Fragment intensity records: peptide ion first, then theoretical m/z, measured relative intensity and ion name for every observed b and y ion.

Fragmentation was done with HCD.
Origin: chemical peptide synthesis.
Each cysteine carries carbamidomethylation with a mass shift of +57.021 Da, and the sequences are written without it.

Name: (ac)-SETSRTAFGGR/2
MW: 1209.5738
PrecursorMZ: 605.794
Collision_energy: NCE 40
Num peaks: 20
130.050 619 b1
175.119 959 y1
232.140 100 y2
259.092 100 b2
289.162 340 y3
360.140 180 b3
382.712 90 y7++
426.228 90 y8++
436.230 430 y4
476.752 689 y9++
507.267 559 y5
541.273 60 y10++
603.273 200 b5
608.315 999 y6
704.321 110 b6
764.416 30 y7
775.358 220 b7
922.427 100 b8
979.448 120 b9
1036.469 140 b10

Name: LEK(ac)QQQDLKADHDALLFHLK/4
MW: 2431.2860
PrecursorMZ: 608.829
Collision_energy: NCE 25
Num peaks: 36
147.113 70 y1
243.134 260 b2
260.197 40 y2
413.239 110 b3
478.782 30 y8++
492.920 110 b12+++
507.624 100 y13+++
531.262 370 b13+++
541.298 30 b4
544.324 130 y4
547.311 160 y9++
554.941 380 b14+++
577.314 20 b9++
588.653 30 y15+++
592.636 120 b15+++
604.825 330 y10++
630.330 20 b16+++
631.339 110 y16+++
640.343 40 y11++
657.408 200 y5
669.357 30 b5
670.346 30 b11++
674.025 240 y17+++
704.391 70 y12++
725.039 200 b18+++
730.727 999 y18+++
738.876 30 b12++
760.933 40 y13++
770.492 180 y6
773.741 370 y19+++
818.446 100 y14++
831.908 40 b14++
841.529 100 y7
882.476 30 y15++
888.450 40 b15++
956.556 30 y8

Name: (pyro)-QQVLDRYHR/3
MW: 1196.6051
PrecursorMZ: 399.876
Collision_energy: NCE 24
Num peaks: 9
175.119 50 y1
240.098 240 b2
312.178 20 y2
316.175 110 y4++
339.166 100 b3
373.688 450 y5++
430.230 999 y6++
475.241 10 y3
479.764 649 y7++